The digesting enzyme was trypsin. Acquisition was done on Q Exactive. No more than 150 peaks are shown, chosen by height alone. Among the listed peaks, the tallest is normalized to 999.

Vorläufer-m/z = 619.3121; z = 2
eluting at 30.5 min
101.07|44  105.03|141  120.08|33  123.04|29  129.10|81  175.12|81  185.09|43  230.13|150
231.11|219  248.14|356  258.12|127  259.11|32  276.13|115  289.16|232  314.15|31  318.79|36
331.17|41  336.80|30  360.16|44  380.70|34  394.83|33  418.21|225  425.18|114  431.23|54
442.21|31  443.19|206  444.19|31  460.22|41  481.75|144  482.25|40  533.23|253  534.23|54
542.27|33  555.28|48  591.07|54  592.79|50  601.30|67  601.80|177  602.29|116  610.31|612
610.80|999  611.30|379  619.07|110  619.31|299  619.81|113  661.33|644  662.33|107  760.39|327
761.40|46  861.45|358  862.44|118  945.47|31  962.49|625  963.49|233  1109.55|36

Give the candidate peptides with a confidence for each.
1) QFTTVKDENR (high, 99%)

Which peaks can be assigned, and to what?
175.12 (y_1) | 289.16 (y_2) | 418.21 (y_3) | 533.23 (y_4) | 661.33 (y_5) | 331.17 (y_5(2+)) | 760.39 (y_6) | 380.70 (y_6(2+)) | 861.45 (y_7) | 431.23 (y_7(2+)) | 962.49 (y_8) | 481.75 (y_8(2+)) | 1109.55 (y_9) | 555.28 (y_9(2+)) | 276.13 (b_2) | 945.47 (y_8-NH3) | 258.12 (b_2-H2O) | 259.11 (b_2-NH3) | 360.16 (b_3-NH3) | 460.22 (b_4-H2O) | 101.07 (a_1) | 248.14 (a_2) | 610.31 (precursor-H2O(2+)) | 610.80 (precursor-NH3(2+)) | 619.31 (precursor(2+)) | 120.08 (imm(F)) | 482.25 (y_8(2+) M+1) | 534.23 (y_4 M+1) | 611.30 (precursor-NH3(2+) M+1) | 619.81 (precursor(2+) M+1) | 662.33 (y_5 M+1) | 761.40 (y_6 M+1) | 862.44 (y_7 M+1) | 963.49 (y_8 M+1)

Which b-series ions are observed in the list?
b2.

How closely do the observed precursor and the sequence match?
The error is -0.2 ppm relative to the theoretical m/z of 619.3122.

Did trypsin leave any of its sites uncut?
The count is 1, after K6.